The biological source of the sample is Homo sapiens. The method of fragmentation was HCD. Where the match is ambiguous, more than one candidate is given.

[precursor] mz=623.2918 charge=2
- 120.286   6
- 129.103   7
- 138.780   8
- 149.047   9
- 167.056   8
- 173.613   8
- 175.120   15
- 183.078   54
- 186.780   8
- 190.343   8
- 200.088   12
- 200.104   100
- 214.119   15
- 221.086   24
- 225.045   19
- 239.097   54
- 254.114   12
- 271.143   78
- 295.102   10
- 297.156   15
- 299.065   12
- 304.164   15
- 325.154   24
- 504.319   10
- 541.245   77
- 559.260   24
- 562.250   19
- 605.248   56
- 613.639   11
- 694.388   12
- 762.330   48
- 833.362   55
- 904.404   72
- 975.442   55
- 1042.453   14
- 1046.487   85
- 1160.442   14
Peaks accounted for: 175.120 -> y1 +R; 304.164 -> y2 +E; 562.250 -> y4 +EE; 762.330 -> y6 +AE; 833.362 -> y7 +A; 904.404 -> y8 +A; 975.442 -> y9 +A; 1046.487 -> y10 +A; 200.104 -> b2 +AQ; 271.143 -> b3 +A; 183.078 -> b2-NH3; 254.114 -> b3-NH3; 325.154 -> b4-NH3; 214.119 -> internal AAA
Putative IDs: {"AQAAAAAEEEER": "99%"}
Chemical formula: C49H80N16O22; Theoretical neutral mass: 1244.5633 Da; Intensity explained: 60%; From protein: TBC1 domain family member 25 (TBC1D25, Q3MII6); Position in protein: 22-33; Protein's organism: Homo sapiens; Precursor neutral mass: 1244.569 Da